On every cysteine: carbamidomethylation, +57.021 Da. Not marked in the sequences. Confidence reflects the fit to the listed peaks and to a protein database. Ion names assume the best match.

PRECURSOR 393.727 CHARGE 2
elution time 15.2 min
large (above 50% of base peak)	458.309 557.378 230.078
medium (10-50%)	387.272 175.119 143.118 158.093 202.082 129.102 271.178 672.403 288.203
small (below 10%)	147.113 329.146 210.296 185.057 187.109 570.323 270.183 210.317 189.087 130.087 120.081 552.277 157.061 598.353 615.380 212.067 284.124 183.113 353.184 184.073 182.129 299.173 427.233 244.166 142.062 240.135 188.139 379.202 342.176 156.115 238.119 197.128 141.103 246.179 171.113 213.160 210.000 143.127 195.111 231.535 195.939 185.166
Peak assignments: int(VA-CO) (143.118) | y1-NH3 (158.093) | int(VA) (171.113) | y1 (175.119) | int(VL-CO) (185.166) | a3 (202.082) | b3-H2O (212.067) | int(VL) (213.160) | b3 (230.078) | int(VAV) (270.183) | y2-NH3 (271.178) | y2 (288.203) | b4 (329.146) | y3 (387.272) | y4 (458.309) | y5 (557.378)
Suggested sequence: GDGVAVLR
Confidence: 0.75
Alternative assignments: GGDVAVLR (confidence 0.25)

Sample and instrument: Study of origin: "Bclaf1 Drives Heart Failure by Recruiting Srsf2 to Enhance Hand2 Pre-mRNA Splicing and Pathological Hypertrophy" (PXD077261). Taxonomy: Mus musculus. The study examines how Bclaf1 drives pathological cardiac hypertrophy and heart failure with reduced ejection fraction in mice, acting with the splicing factor Srsf2 on Hand2 pre-mRNA splicing. The two mass spectrometry runs are in-gel digests of stained protein bands, likely from a pull-down used to identify Bclaf1 interaction partners. The sample: extract: gel band, in-gel tryptic digest. Peptides were generated by digestion with trypsin. For these measurements the instrument was Q Exactive and fragmentation was done by HCD.